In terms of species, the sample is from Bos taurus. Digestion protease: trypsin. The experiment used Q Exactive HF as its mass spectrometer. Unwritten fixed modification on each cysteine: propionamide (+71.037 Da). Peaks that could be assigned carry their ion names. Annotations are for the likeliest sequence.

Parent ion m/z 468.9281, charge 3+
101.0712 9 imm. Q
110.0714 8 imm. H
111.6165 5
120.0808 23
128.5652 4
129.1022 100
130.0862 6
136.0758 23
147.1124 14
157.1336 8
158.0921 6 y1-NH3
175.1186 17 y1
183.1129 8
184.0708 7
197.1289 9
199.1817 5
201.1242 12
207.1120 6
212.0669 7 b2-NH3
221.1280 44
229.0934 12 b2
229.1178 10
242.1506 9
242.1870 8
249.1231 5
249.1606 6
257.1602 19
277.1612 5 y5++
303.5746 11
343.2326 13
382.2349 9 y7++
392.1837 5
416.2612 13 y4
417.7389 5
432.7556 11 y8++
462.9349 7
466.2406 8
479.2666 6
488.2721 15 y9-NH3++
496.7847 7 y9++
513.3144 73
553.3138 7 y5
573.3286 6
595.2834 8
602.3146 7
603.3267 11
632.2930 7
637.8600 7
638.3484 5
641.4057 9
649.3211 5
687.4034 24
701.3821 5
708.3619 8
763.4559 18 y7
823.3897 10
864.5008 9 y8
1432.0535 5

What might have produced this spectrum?
NNALQTPLHVAAR
Probability correct: 99%
Next best: none

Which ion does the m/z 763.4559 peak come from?
m/z 763.4559 corresponds to y7, i.e. the last 7 residues (PLHVAAR), charge 1+.